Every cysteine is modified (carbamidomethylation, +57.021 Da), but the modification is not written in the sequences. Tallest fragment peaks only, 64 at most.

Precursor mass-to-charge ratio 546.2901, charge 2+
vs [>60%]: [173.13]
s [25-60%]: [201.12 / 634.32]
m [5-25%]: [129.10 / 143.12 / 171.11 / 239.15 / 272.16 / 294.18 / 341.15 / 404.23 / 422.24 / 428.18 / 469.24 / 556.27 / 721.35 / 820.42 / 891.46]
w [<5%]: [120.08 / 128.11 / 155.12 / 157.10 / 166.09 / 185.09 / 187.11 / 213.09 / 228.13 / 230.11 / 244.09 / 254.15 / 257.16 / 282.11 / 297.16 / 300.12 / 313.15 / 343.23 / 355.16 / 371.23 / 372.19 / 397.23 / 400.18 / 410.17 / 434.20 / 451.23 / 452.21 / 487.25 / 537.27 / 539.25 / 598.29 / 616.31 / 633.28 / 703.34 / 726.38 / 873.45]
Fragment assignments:
166.09 y1 +F
294.18 y2 +K
422.24 y3 +Q
537.27 y4 +D
634.32 y5 +P
721.35 y6 +S
820.42 y7 +V
891.46 y8 +A
201.12 b2 +TV
272.16 b3 +A
371.23 b4 +V
404.23 y3-H2O
616.31 y5-H2O
703.34 y6-H2O
873.45 y8-H2O
487.25 y9-NH3^2+
254.15 b3-H2O
173.13 a2
343.23 a4
143.12 internal VA-CO
157.10 internal SP-CO
171.11 internal VA
185.09 internal SP
187.11 internal VS
213.09 internal PD
244.09 internal DQ
257.16 internal QK
282.11 internal SPD-H2O
300.12 internal SPD
341.15 internal PDQ
372.19 internal DQK
428.18 internal SPDQ
469.24 internal PDQK
120.08 immonium F
Top candidate: TVAVSPDQKF (almost certain, 99%)
Mods: none
Molecular formula: C49H78N12O16
Error: -0.2 ppm
Share of listed intensity explained: 85%
Backbone bonds with an ion: 8 of 9
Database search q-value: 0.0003
Protein: WD_REPEATS_REGION domain-containing protein (CELE_T02H6.1, A9D0C6)
Organism: Caenorhabditis elegans
Precursor neutral mass: 1090.566 Da

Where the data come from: The sample was taken from Caenorhabditis elegans. Sample details: strain: syp-4::ha(ie29); gfp::cosa-1(meIs8); genotype: HA-tagged SYP-4, GFP-tagged COSA-1; material: meiotic nuclei from germline; time: young adult (48 hours after L1); medium: peptone-enriched nematode growth medium with E. coli OP50; treatment: bait: anti-HA antibody (SYP-4::HA); extract: anti-HA immunoprecipitation, in-gel digestion. enzyme=chymotrypsin.